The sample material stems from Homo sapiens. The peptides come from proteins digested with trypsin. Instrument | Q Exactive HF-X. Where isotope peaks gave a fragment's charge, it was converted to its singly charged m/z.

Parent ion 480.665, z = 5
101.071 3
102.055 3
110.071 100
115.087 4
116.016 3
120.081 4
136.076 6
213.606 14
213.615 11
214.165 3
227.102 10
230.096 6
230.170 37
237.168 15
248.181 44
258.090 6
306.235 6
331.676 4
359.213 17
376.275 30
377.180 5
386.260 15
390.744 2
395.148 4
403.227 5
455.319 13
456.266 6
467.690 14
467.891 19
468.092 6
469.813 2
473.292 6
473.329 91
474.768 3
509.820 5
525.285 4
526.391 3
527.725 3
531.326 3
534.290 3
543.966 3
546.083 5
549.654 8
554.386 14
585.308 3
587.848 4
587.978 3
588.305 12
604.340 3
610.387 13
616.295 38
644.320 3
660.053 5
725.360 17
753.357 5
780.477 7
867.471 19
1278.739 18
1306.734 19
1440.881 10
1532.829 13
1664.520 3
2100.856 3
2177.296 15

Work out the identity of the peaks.
y1 (376.275), y2 (473.329), y2^2+ (237.168), y3 (610.387), y5 (867.471), y10^3+ (549.654), b1 (359.213), b2 (456.266), b3 (616.295), b4 (753.357), b4^2+ (377.180), b6^2+ (604.340), b6^3+ (403.227), b7 (1306.734), b9 (1532.829), b10^3+ (543.966), y2-H2O (455.319), a3 (588.305), a4 (725.360), a7 (1278.739), int. PE (227.102), int. PC(+57.02)-CO (230.096), int. PC(+57.02) (258.090), int. PC(+57.02)H (395.148), int. PK(+229.16)V (554.386), int. PK(+229.16)VPE (780.477), Imm-E (102.055), Imm-H (110.071), whole tag (230.170)

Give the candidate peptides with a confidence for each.
(+229.16)-EPC(+57.02)HPK(+229.16)VPEPC(+57.02)HPK(+229.16)
Match probability: 99%